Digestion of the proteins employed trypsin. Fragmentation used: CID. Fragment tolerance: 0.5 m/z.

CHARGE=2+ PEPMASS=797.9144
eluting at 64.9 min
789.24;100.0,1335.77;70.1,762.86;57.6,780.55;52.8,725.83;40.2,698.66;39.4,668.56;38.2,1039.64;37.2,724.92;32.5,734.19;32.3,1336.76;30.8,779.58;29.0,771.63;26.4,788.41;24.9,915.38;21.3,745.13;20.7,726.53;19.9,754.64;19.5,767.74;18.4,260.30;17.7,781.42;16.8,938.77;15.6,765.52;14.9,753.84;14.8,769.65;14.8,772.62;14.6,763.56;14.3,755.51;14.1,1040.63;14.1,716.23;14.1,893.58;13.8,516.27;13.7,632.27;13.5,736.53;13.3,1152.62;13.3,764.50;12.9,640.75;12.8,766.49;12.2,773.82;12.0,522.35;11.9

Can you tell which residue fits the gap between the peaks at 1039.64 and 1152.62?
gap=112.98; residue=leucine or isoleucine (L/I); residue mass=113.08

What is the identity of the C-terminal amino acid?
Lysine, written K.

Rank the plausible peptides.
AKDQLTC(+71.04)NKFDLK
Match probability: 0.90

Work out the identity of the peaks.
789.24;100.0 [parent-H2O++],1335.77;70.1 [b11],762.86;57.6 [y12++],780.55;52.8 [?],725.83;40.2 [?],698.66;39.4 [y11++],668.56;38.2 [b11++],1039.64;37.2 [y8],724.92;32.5 [b12++],734.19;32.3 [?],1336.76;30.8 [b11 M+1],779.58;29.0 [?],771.63;26.4 [?],788.41;24.9 [?],915.38;21.3 [?],745.13;20.7 [?],726.53;19.9 [?],754.64;19.5 [?],767.74;18.4 [?],260.30;17.7 [y2],781.42;16.8 [?],938.77;15.6 [y7],765.52;14.9 [?],753.84;14.8 [?],769.65;14.8 [?],772.62;14.6 [?],763.56;14.3 [?],755.51;14.1 [?],1040.63;14.1 [y8 M+1],716.23;14.1 [?],893.58;13.8 [?],516.27;13.7 [?],632.27;13.5 [?],736.53;13.3 [?],1152.62;13.3 [y9],764.50;12.9 [?],640.75;12.8 [?],766.49;12.2 [?],773.82;12.0 [?],522.35;11.9 [y4]